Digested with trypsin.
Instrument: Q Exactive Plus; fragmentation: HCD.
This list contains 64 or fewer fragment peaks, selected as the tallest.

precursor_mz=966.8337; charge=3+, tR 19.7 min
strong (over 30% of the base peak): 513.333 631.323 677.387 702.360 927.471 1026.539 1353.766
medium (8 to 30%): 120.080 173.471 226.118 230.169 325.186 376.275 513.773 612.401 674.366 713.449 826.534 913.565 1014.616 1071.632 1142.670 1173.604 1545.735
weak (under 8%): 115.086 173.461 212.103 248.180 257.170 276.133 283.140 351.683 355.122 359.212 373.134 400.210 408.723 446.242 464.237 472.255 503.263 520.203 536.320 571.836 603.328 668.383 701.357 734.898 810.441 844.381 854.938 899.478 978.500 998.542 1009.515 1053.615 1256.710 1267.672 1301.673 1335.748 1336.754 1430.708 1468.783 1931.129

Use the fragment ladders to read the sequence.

The precursor's neutral mass is 2897.479 Da, given m/z 966.8337 and charge 3+.

y series from the C-terminal end, starting value H2O + H+ (19.018):
y1 376.275: +357.257 = K(+229.16)
y2 513.333: +137.058 = H
y3 612.401: +99.068 = V
y4 713.449: +101.048 = T
y5 826.534: +113.085 = L/I
y6 913.565: +87.031 = S
y7 1014.616: +101.051 = T
y8 1071.632: +57.016 = G
y9 1142.670: +71.038 = A
y10 1256.710: +114.040 = N
y11 1353.766: +97.056 = P
y12 1468.783: +115.017 = D
Remaining mass between the last y ion and MH+: 1429.70 = a stretch of undetermined residues

b-ion ladder, read starting at the N-terminus, from a single proton (1.007):
b1 359.212: +358.205 = E with the terminal +229.16
b2 446.242: +87.030 = S
b3 503.263: +57.021 = G
b4 631.323: +128.060 = Q
b5 702.360: +71.037 = A
b7 927.471: +225.111 = a gap consistent with P + Q
b8 1026.539: +99.068 = V
b9 1173.604: +147.065 = F
b10 1301.673: +128.069 = Q
b11 1430.708: +129.035 = E
b12 1545.735: +115.027 = D

Partial sequence: [TMT6plex]-ESGQA[gap 225.111]VFQEDPNAGTSLTVHK[TMT6plex]. Any L could be I.

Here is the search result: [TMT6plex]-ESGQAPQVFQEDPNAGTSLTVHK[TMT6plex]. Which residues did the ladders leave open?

The gap of 225.111 is PQ, calculated 225.111.
Its calculated mass is 2897.492 Da, and the precursor gives 2897.479.

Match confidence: almost certain
Fragment matches:
mz,ion
702.360,b_5
513.333,y_2
927.471,b_7
1026.539,b_8
1353.766,y_11
677.387,y_11^2
631.323,b_4
713.449,y_4
1071.632,y_8
376.275,y_1
226.118,PQ internal
1545.735,b_12
1173.604,b_9
913.565,y_6
612.401,y_3
826.534,y_5
1142.670,y_9
230.169,intact tag
1014.616,y_7
674.366,a_5
325.186,PQV internal
120.080,immonium F
899.478,a_7
276.133,FQ internal
1430.708,b_11
998.542,a_8
212.103,PN internal
668.383,y_11-H2O^2
283.140,PNA internal
1301.673,b_10
734.898,y_12^2
1468.783,y_12
1256.710,y_10
257.170,y_2^2
603.328,a_4
520.203,FQED internal
571.836,y_9^2
503.263,b_3
359.212,b_1
373.134,QED internal
536.320,y_8^2
854.938,y_14-NH3^2
1009.515,b_8-NH3
446.242,b_2
1053.615,y_8-H2O
1335.748,y_11-H2O
355.122,QED-H2O internal
472.255,PQVF internal